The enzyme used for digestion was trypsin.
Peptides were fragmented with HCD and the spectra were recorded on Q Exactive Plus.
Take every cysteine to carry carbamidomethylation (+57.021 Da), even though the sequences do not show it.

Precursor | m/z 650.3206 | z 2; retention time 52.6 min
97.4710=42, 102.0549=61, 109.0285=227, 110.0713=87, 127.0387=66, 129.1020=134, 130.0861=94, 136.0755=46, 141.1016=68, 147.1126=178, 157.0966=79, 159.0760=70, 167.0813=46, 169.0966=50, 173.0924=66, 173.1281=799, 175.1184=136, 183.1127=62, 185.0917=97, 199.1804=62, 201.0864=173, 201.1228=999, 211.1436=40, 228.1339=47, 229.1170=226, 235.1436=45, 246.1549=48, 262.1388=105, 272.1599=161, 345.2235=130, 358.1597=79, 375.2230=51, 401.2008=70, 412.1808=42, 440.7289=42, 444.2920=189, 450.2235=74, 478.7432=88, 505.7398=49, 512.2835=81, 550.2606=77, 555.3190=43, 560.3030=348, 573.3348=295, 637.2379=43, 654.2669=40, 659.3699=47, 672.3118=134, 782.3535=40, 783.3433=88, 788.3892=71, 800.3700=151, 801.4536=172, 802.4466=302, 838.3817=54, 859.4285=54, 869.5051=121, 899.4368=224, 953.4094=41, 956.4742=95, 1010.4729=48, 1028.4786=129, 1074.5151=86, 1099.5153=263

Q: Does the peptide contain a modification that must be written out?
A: No.

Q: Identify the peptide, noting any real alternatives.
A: SLAEVQCHLDK (firm, 99%)

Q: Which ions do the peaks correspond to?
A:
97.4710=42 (?), 102.0549=61 (E immonium), 109.0285=227 (?), 110.0713=87 (H immonium), 127.0387=66 (?), 129.1020=134 (y1-H2O), 130.0861=94 (y1-NH3), 136.0755=46 (?), 141.1016=68 (?), 147.1126=178 (y1), 157.0966=79 (?), 159.0760=70 (?), 167.0813=46 (?), 169.0966=50 (?), 173.0924=66 (int. AE-CO), 173.1281=799 (a2), 175.1184=136 (?), 183.1127=62 (b2-H2O), 185.0917=97 (?), 199.1804=62 (?), 201.0864=173 (int. AE), 201.1228=999 (b2), 211.1436=40 (?), 228.1339=47 (int. VQ), 229.1170=226 (int. EV), 235.1436=45 (?), 246.1549=48 (?), 262.1388=105 (y2), 272.1599=161 (b3), 345.2235=130 (?), 358.1597=79 (?), 375.2230=51 (y3), 401.2008=70 (b4), 412.1808=42 (?), 440.7289=42 (?), 444.2920=189 (?), 450.2235=74 (y7++), 478.7432=88 (?), 505.7398=49 (y8-H2O++), 512.2835=81 (y4), 550.2606=77 (y9++), 555.3190=43 (?), 560.3030=348 (?), 573.3348=295 (?), 637.2379=43 (?), 654.2669=40 (?), 659.3699=47 (?), 672.3118=134 (y5), 782.3535=40 (y6-H2O), 783.3433=88 (y6-NH3), 788.3892=71 (?), 800.3700=151 (y6), 801.4536=172 (?), 802.4466=302 (?), 838.3817=54 (?), 859.4285=54 (?), 869.5051=121 (?), 899.4368=224 (y7), 953.4094=41 (?), 956.4742=95 (?), 1010.4729=48 (y8-H2O), 1028.4786=129 (y8), 1074.5151=86 (?), 1099.5153=263 (y9)

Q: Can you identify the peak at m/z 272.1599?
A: The peak at m/z 272.1599 belongs to b3, i.e. the first 3 residues (SLA), charge 1+.